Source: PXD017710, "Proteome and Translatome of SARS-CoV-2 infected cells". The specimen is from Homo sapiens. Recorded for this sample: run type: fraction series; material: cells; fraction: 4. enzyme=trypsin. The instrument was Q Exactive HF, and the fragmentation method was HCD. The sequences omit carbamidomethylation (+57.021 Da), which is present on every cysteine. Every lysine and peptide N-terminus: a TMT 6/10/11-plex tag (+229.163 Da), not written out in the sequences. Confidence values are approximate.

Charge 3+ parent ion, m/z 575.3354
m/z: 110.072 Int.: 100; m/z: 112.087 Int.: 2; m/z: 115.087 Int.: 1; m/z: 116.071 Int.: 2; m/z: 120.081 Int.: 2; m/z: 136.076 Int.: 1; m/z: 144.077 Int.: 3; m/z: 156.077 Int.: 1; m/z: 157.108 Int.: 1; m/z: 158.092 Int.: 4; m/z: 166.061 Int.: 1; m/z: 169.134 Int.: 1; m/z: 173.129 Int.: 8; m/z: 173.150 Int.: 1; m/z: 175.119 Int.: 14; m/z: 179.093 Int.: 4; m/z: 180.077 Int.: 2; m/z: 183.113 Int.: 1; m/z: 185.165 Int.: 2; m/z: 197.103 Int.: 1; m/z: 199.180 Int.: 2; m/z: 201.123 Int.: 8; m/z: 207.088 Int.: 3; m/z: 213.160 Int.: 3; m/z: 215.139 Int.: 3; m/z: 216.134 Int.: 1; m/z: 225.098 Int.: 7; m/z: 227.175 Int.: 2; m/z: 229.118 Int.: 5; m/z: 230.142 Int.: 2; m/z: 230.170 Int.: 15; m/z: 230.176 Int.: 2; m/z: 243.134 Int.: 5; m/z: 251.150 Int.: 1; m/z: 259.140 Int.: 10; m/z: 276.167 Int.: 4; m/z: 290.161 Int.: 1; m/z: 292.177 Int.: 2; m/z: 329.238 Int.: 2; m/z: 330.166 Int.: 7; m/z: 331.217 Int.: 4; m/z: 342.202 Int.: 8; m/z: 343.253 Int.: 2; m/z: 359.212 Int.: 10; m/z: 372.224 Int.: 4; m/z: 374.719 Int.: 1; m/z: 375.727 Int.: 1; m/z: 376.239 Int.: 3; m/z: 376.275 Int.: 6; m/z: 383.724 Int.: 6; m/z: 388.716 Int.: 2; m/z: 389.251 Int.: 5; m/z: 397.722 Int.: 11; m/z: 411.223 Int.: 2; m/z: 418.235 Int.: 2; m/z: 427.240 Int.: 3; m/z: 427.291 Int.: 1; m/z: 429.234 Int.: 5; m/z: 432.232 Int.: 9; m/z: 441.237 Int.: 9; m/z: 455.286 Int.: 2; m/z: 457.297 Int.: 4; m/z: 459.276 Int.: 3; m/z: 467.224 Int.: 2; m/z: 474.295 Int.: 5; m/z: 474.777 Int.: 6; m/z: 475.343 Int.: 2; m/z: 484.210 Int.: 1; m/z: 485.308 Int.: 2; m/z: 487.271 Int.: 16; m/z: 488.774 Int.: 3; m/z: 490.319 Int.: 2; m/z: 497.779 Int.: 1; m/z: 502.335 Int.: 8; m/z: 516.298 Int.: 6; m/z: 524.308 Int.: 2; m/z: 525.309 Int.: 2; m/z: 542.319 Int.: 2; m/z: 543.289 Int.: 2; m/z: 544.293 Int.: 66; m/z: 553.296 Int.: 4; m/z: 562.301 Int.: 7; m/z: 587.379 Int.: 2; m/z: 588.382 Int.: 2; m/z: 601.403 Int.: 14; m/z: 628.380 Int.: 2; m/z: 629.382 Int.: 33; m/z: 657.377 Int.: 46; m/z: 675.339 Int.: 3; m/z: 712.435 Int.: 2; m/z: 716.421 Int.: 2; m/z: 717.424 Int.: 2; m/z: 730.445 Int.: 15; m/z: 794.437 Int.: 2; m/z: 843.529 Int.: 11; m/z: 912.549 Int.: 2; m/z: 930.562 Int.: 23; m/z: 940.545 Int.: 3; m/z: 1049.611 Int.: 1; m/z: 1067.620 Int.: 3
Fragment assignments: 110.07 = H immonium | 112.09 = R-NH3 immonium | 157.11 = y1-H2O | 158.09 = y1-NH3 | 173.13 = int SL-CO | 175.12 = y1 | 183.11 = int SL-H2O | 185.17 = int VL-CO | 197.10 = int HS-CO | 199.18 = int LI-CO | 201.12 = int SL | 207.09 = int HS-H2O | 213.16 = int VL | 215.14 = int IT | 225.10 = int HS | 227.18 = int LI | 229.12 = int EV | 230.17 = intact tag | 243.13 = int LE | 251.15 = int IH | 259.14 = y2-NH3 | 276.17 = y2 | 330.17 = int SLE | 331.22 = a1 | 342.20 = int LEV | 359.21 = b1 | 372.22 = y3-NH3 | 388.72 = b5-H2O^2 | 389.25 = y3 | 397.72 = b5^2 | 427.29 = int VLIT | 429.23 = int SLEV | 432.23 = b6-H2O^2 | 441.24 = b6^2 | 455.29 = int LEVL | 459.28 = a2 | 467.22 = int HSLE | 485.31 = y4-NH3 | 487.27 = b2 | 488.77 = b7-H2O^2 | 497.78 = b7^2 | 502.34 = y4 | 516.30 = a3 | 525.31 = y9-H2O^2 | 544.29 = b3 | 553.30 = b8-H2O^2 | 562.30 = b8^2 | 601.40 = y5 | 629.38 = a4 | 657.38 = b4 | 712.44 = y6-H2O | 730.45 = y6 | 794.44 = b5 | 843.53 = y7 | 912.55 = y8-H2O | 930.56 = y8 | 1049.61 = y9-H2O | 1067.62 = y9
Peptide candidates:
- EQGIHSLEVLITR, probability 0.99
Chemical formula: C73[13C]4H131N20[15N]O23; Share of listed intensity explained: 85%; Bonds covered: 12 of 12; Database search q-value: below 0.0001; Neutral mass: 1722.984 Da